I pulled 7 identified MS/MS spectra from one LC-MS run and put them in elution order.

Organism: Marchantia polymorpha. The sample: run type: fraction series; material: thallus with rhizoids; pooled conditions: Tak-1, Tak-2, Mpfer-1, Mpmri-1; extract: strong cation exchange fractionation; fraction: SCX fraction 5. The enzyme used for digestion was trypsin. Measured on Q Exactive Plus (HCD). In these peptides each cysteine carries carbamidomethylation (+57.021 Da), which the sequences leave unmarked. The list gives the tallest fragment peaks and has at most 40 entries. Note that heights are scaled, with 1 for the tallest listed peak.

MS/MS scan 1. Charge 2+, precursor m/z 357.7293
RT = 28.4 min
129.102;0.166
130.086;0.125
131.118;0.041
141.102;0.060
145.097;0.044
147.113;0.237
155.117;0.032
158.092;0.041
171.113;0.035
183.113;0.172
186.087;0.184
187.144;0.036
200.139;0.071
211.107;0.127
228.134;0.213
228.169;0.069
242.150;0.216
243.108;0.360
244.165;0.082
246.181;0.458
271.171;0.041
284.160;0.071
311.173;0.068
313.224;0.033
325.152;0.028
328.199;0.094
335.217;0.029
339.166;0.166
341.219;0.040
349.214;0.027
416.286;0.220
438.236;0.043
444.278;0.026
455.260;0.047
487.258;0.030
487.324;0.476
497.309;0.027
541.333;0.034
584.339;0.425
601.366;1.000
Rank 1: INAGIVK (95%)
Modified residues: none
Monoisotopic mass: 713.4436 Da
Intensity explained: 83%
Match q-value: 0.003
Annotated peaks: {"147.113": "y1 +K", "246.181": "y2 +V", "416.286": "y4 +GI", "487.324": "y5 +A", "244.165": "y5²⁺", "601.366": "y6 +N", "228.134": "b2 +IN", "129.102": "y1-H2O", "130.086": "y1-NH3", "228.169": "y2-H2O", "584.339": "y6-NH3", "211.107": "b2-NH3", "339.166": "b4-NH3", "200.139": "a2", "349.214": "parent-NH3²⁺", "158.092": "internal-NA-CO", "171.113": "internal-GI", "186.087": "internal-NA", "242.150": "internal-AGI", "243.108": "internal-NAG", "341.219": "internal-AGIV"}

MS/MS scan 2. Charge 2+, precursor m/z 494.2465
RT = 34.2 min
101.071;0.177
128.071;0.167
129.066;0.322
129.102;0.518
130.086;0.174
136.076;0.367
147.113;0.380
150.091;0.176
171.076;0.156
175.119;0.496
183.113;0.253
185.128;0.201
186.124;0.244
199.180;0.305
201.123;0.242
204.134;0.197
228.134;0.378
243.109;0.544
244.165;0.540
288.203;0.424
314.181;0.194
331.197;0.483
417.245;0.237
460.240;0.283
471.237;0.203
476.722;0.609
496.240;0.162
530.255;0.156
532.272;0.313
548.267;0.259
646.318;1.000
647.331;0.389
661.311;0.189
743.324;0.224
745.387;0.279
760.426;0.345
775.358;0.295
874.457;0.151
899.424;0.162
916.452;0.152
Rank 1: AGNVWESPK (99%)
Modified residues: none
Monoisotopic mass: 986.4821 Da
Intensity explained: 41%
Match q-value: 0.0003
Annotated peaks: {"147.113": "y1 +K", "244.165": "y2 +P", "331.197": "y3 +S", "460.240": "y4 +E", "646.318": "y5 +W", "745.387": "y6 +V", "916.452": "y8 +GN", "129.066": "b2 +AG", "243.109": "b3 +N", "129.102": "y1-H2O", "130.086": "y1-NH3", "899.424": "y8-NH3", "101.071": "a2"}

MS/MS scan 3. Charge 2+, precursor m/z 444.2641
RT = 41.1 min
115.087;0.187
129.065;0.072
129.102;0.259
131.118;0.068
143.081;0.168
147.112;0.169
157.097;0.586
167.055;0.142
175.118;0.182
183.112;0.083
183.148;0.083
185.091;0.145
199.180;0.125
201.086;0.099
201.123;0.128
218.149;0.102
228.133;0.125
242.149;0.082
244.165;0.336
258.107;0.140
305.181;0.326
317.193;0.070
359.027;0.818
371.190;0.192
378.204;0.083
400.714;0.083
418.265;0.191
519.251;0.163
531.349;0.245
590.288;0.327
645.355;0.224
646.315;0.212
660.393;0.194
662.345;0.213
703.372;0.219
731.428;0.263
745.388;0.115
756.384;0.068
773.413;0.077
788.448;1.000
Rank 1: VGAELISAK (99%)
Modified residues: none
Monoisotopic mass: 886.5124 Da
Intensity explained: 49%
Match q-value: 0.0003
Annotated peaks: {"147.112": "y1 +K", "218.149": "y2 +A", "305.181": "y3 +S", "418.265": "y4 +I", "531.349": "y5 +L", "660.393": "y6 +E", "731.428": "y7 +A", "788.448": "y8 +G", "157.097": "b2 +VG", "228.133": "b3 +A", "201.123": "y2-NH3", "129.102": "a2", "129.065": "internal-GA", "201.086": "internal-AE", "258.107": "internal-GAE", "371.190": "internal-GAEL"}

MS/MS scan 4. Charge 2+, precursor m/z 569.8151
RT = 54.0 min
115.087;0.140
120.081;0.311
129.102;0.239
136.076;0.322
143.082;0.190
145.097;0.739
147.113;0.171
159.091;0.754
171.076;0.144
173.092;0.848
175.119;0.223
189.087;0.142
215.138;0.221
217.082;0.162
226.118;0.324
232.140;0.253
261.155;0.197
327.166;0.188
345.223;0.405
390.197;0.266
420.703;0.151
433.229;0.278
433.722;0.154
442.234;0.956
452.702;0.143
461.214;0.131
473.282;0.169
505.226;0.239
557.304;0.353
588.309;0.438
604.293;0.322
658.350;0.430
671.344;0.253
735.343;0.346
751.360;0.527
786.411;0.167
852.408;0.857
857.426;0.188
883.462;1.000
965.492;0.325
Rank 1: AALPQTPDGLR (99%)
Modified residues: none
Monoisotopic mass: 1137.6142 Da
Intensity explained: 33%
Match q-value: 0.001
Annotated peaks: {"175.119": "y1 +R", "345.223": "y3 +GL", "557.304": "y5 +PD", "658.350": "y6 +T", "786.411": "y7 +Q", "883.462": "y8 +P", "442.234": "y8²⁺", "143.082": "b2 +AA", "433.229": "y8-H2O²⁺", "433.722": "y8-NH3²⁺", "115.087": "a2", "327.166": "internal-PQT"}

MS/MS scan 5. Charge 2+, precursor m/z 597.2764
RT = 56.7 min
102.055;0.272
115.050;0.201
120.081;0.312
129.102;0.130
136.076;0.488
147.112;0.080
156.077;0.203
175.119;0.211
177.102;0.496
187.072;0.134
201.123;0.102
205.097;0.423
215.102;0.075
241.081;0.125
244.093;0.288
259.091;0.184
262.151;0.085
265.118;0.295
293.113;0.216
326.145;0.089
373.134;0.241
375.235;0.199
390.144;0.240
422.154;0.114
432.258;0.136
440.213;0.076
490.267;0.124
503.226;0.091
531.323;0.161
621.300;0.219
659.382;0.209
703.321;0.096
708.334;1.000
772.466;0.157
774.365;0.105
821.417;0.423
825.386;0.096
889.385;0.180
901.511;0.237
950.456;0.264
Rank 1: GGEELSMDLSR (99%)
Modified residues: none
Monoisotopic mass: 1192.5394 Da
Intensity explained: 39%
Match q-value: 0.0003
Annotated peaks: {"175.119": "y1 +R", "262.151": "y2 +S", "375.235": "y3 +L", "621.300": "y5 +MD", "708.334": "y6 +S", "821.417": "y7 +L", "950.456": "y8 +E", "115.050": "b2 +GG", "244.093": "b3 +E", "373.134": "b4 +E", "102.055": "immonium E"}
Probably mixed in: YEELQVTVGR [z=2] - b2 293.113, b3 422.154, y4 432.258, y5 531.323, y6 659.382, y7 772.466, y8 901.511

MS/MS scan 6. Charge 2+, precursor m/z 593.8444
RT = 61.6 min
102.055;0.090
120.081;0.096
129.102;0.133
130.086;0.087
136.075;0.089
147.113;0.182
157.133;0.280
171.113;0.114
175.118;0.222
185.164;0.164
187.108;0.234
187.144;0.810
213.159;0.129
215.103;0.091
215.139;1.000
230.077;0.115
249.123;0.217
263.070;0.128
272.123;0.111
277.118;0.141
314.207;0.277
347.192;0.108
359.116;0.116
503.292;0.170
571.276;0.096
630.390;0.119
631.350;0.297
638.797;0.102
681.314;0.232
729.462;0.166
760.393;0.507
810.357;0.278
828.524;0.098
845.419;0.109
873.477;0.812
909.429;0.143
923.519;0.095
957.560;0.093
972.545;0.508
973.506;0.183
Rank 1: TLVLEQSAGLR (99%)
Modified residues: none
Monoisotopic mass: 1185.6717 Da
Intensity explained: 57%
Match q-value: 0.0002
Annotated peaks: {"175.118": "y1 +R", "503.292": "y5", "631.350": "y6 +Q", "760.393": "y7 +E", "873.477": "y8 +L", "972.545": "y9 +V", "215.139": "b2 +TL", "314.207": "b3 +V", "187.144": "a2", "171.113": "internal-GL", "185.164": "internal-LV-CO", "213.159": "internal-LV", "102.055": "immonium E"}

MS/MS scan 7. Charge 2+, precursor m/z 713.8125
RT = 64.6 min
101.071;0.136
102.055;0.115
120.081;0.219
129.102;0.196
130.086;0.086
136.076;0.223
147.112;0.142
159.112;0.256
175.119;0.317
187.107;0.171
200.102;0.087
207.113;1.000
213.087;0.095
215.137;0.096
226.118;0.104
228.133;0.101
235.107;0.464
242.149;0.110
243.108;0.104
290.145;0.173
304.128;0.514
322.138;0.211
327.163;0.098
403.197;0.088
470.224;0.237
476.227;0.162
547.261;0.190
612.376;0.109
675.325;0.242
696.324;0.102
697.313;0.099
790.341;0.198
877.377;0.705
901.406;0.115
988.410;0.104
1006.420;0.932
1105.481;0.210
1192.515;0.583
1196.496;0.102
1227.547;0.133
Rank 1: SFSVESDQAWDR (99%)
Modified residues: none
Monoisotopic mass: 1425.6161 Da
Intensity explained: 76%
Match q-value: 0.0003
Annotated peaks: {"175.119": "y1 +R", "290.145": "y2 +D", "476.227": "y3 +W", "547.261": "y4 +A", "675.325": "y5 +Q", "790.341": "y6 +D", "877.377": "y7 +S", "1006.420": "y8 +E", "1105.481": "y9 +V", "1192.515": "y10 +S", "235.107": "b2 +SF", "322.138": "b3 +S", "988.410": "y8-H2O", "304.128": "b3-H2O", "403.197": "b4-H2O", "207.113": "a2", "159.112": "internal-SV-CO", "187.107": "internal-SV", "200.102": "internal-QA", "101.071": "immonium Q", "102.055": "immonium E", "120.081": "immonium F"}